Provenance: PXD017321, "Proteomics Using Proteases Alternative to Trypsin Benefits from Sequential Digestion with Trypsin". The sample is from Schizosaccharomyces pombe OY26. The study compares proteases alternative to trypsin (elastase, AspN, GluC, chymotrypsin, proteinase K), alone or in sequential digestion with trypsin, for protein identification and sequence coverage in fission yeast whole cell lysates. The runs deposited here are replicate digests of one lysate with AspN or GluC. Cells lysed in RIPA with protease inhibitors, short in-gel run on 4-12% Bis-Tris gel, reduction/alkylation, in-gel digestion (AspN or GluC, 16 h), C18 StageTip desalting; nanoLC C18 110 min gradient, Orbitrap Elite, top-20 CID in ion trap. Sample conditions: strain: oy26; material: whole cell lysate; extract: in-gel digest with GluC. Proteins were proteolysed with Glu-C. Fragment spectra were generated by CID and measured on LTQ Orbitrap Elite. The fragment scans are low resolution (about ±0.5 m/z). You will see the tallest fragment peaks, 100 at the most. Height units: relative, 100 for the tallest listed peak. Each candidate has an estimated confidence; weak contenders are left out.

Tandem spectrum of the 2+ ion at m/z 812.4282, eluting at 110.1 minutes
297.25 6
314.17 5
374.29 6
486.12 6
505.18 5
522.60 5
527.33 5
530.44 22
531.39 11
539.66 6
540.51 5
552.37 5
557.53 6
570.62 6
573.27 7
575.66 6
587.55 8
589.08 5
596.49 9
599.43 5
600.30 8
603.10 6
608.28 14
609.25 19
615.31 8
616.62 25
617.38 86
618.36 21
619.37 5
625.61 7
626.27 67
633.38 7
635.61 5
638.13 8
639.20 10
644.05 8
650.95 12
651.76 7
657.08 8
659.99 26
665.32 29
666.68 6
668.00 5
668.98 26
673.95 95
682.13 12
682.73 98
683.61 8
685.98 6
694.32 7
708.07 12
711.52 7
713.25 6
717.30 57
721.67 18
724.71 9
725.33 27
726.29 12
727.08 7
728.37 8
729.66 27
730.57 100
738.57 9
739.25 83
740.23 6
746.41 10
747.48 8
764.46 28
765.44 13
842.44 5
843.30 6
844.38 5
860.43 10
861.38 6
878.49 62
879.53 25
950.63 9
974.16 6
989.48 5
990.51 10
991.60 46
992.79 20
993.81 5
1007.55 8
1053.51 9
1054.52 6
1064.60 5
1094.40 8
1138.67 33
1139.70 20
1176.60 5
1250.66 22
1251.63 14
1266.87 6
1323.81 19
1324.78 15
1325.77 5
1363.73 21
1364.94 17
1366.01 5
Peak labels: 374.29 y3 +LLE, 530.44 y4 +R, 617.38 y5 +S, 764.46 y6 +F, 878.49 y7 +N, 991.60 y8 +L, 1138.67 y9 +F, 1323.81 y11 +GQ, 486.12 b5, 633.38 b6 +F, 746.41 b7 +L, 860.43 b8 +N, 1007.55 b9 +F, 1250.66 b11 +SR, 1363.73 b12 +L, 682.73 b12^2, 739.25 b13^2 +L, 599.43 y5-H2O, 600.30 y5-NH3, 615.31 b6-H2O, 728.37 b7-H2O, 842.44 b8-H2O, 989.48 b9-H2O, 990.51 b9-NH3, 618.36 y5 isotope, 765.44 y6 isotope, 879.53 y7 isotope, 992.79 y8 isotope, 1139.70 y9 isotope, 1251.63 b11 isotope, 1324.78 y11 isotope
Top candidate: TAQGQFLNFSRLLE (very high)
Elemental formula: C73H114N20O22; Precursor error: +0.1 ppm; Species: Schizosaccharomyces pombe